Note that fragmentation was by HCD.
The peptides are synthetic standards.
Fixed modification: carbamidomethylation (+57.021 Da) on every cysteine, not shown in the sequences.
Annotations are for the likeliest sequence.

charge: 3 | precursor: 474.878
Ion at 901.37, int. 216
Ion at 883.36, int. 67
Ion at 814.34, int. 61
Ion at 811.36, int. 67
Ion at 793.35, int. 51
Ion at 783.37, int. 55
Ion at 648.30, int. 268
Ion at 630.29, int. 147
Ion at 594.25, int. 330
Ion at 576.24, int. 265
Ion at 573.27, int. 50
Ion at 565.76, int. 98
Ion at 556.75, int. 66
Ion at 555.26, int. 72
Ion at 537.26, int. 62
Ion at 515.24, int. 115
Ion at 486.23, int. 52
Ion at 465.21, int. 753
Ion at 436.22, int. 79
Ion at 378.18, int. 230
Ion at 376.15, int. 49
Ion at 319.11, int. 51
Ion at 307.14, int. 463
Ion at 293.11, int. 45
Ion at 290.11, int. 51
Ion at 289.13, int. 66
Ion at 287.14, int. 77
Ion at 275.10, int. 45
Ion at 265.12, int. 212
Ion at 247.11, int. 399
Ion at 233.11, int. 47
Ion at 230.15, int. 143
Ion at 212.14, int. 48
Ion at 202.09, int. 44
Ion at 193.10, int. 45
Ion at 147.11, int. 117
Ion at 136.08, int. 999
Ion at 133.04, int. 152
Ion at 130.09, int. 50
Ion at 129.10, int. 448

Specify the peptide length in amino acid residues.
It contains 12 residues.

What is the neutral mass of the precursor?
1421.612 Da. Working: subtract the proton mass 1.00728 from the m/z, then multiply by 3.

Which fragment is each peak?
129.10 (y(1)-H2O); 130.09 (y(1)-NH3); 133.04 (Imm-C(cam)); 136.08 (Imm-Y); 147.11 (y(1)); 212.14 (int. TK-H2O); 230.15 (int. TK); 233.11 (y(4)++); 265.12 (a(2)); 275.10 (b(2)-H2O); 289.13 (y(2)-H2O); 290.11 (y(2)-NH3); 293.11 (b(2)); 307.14 (y(2)); 319.11 (int. SAC); 376.15 (b(3)-H2O); 378.18 (y(3)); 436.22 (int. KSGY); 465.21 (y(4)); 515.24 (y(9)++); 556.75 (y(10)-H2O++); 565.76 (y(10)++); 576.24 (y(5)-H2O); 594.25 (y(5)); 648.30 (b(6)-H2O); 811.36 (b(7)-H2O); 814.34 (y(7)); 883.36 (y(8)-H2O); 901.37 (y(8))

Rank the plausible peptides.
EYTKSGYESACK 0.99

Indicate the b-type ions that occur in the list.
b2.

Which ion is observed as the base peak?
The peak at m/z 136.08 is the ion Imm-Y, which here means the immonium ion of tyrosine.

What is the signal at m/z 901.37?
Peak at m/z 901.37, assigned y(8): the last 8 residues (SGYESACK), charge 1+.